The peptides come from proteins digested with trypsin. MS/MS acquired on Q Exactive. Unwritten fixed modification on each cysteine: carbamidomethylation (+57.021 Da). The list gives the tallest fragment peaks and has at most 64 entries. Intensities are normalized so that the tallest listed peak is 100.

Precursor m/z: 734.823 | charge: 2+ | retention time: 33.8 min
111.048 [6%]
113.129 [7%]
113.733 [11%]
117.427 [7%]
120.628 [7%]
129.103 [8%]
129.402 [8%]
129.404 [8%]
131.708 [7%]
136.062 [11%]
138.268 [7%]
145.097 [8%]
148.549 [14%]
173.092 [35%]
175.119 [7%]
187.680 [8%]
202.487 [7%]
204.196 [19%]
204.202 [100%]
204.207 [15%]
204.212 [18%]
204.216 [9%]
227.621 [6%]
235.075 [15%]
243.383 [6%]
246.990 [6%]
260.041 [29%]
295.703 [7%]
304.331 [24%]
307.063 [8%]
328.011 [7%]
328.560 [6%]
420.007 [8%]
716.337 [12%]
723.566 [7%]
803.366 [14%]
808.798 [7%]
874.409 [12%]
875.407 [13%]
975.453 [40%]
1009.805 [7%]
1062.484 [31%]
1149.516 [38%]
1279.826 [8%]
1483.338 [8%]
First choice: TAM[Oxidation]SSTASNYYTR (prob. 99%)
Mods: oxidation on M3; Molecular formula: C60H93N17O24S; Monoisotopic mass: 1467.6300 Da; Matched intensity: 32%; Backbone bonds with an ion: 8 of 12; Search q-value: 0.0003; Residues whose order the peaks leave open: T1-A2, N9-T12
Ion assignments:
- a(2)+, 145.097
- b(2)+, 173.092
- y(1)+, 175.119
- y(5)+, 716.337
- y(6)+, 803.366
- y(7)+, 874.409
- y(7)+ M+1, 875.407
- y(8)+, 975.453
- y(9)+, 1062.484
- y(10)+, 1149.516